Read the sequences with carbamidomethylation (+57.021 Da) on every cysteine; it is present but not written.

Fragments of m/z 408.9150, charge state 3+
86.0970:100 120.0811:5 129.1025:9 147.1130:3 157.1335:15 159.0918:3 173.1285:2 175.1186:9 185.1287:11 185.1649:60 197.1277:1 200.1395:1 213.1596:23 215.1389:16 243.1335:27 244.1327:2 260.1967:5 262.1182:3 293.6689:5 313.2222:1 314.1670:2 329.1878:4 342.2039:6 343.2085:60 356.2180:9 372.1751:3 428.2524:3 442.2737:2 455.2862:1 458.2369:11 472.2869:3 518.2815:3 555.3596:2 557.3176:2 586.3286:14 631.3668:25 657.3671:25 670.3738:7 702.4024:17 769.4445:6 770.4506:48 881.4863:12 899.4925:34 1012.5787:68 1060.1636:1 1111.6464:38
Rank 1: IVLELAKDPAR
Confidence: 0.99
Chemical formula: C55H97N15O16 | Theoretical neutral mass: 1223.7238 Da | Matched intensity: 85% | Cleavages seen: 9 of 10 | Neutral mass: 1223.723 Da
Assignments:
| m/z | ion |
|---|---|
| 86.0970 | immonium L/I |
| 1012.5787 | y9 |
| 343.2085 | y3 |
| 185.1649 | a2 |
| 770.4506 | y7 |
| 1111.6464 | y10 |
| 899.4925 | y8 |
| 243.1335 | internal-LE |
| 657.3671 | y6 |
| 213.1596 | b2 |
| 215.1389 | internal-LE-CO |
| 157.1335 | internal-LA-CO |
| 586.3286 | y5 |
| 881.4863 | y8-H2O |
| 185.1287 | internal-LA |
| 458.2369 | y4 |
| 356.2180 | internal-LEL |
| 175.1186 | y1 |
| 342.2039 | internal-VLE |
| 293.6689 | y5²⁺ |
| 329.1878 | y6²⁺ |
| 428.2524 | internal-LAKD |
| 313.2222 | internal-LAK |
| 455.2862 | b4 |
| 200.1395 | internal-AK |

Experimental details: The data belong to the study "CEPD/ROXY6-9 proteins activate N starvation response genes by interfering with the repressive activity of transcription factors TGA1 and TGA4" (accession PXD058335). The sample analysed here came from Arabidopsis thaliana. Conditions of this sample: strain: Col-0; material: root; treatment: biotin 150 µM, 1 h; extract: streptavidin pull-down of biotinylated proteins. Protease: trypsin. The measurements were made on Q Exactive HF. These are deconvoluted peaks, so an ion of higher charge, the precursor included, can appear at its 1+ m/z.